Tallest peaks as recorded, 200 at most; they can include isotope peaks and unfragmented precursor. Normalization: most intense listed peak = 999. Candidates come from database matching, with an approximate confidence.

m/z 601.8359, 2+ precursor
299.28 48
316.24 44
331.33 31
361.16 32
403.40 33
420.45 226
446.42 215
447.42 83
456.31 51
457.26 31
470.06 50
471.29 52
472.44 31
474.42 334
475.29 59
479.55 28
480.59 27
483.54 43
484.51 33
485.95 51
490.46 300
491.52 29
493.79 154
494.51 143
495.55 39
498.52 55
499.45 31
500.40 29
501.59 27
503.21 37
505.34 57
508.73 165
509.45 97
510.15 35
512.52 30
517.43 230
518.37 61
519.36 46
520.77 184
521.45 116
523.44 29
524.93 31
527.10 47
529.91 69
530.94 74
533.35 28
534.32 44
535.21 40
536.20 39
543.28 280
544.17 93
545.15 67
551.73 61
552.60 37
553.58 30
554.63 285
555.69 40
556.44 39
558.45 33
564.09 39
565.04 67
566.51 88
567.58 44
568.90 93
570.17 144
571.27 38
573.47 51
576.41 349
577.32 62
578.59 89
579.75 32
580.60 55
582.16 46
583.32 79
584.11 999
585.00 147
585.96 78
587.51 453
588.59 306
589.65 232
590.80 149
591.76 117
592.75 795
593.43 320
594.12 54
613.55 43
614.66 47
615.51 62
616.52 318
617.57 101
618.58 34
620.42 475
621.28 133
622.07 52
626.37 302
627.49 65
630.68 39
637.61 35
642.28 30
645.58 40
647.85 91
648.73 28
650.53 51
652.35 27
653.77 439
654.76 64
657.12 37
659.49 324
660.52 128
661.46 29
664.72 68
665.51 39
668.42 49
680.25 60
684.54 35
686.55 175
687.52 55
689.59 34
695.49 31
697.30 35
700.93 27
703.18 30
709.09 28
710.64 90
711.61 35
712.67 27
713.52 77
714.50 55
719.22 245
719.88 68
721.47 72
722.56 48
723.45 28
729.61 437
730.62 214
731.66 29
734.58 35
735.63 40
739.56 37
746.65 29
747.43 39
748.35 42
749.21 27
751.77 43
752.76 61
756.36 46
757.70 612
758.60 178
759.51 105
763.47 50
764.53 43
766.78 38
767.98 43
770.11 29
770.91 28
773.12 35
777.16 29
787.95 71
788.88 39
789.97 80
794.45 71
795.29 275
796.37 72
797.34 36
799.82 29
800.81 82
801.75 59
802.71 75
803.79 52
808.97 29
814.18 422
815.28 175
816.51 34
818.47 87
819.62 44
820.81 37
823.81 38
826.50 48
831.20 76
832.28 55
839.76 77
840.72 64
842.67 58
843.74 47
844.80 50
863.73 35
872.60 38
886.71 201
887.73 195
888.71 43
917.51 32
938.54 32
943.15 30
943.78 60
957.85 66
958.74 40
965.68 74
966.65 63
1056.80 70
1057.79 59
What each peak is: y3 331.33; y4 446.42; y5 517.43; y6 616.52; y7 729.61; y8 842.67; b5 474.42; b6 587.51; b7 686.55; b8 757.70; b9 872.60; b11 1056.80; b5-18 456.31; b8-18 739.56; precursor-18(2+) 592.75; y4+i 447.42; b5+i 475.29; y5+i 518.37; y6+i 617.57; b7+i 687.52; y7+i 730.62; b8+i 758.60; b11+i 1057.79
Candidate peptides:
- GSTDILVADALK, probability 99%
Elemental formula: C52H91N13O19 | Theoretical neutral mass: 1201.6554 Da | Error: +1.5 ppm | Intensity explained: 24% | Observed mass: 1201.657 Da | Order not fixed by the main ion series: G1-D4, A10-L11

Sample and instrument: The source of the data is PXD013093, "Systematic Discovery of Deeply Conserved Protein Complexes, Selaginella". The sample was sourced from Selaginella moellendorffii. The digestion used trypsin. Instrument = Orbitrap Fusion Lumos. Fragment m/z values are accurate only to about 0.5.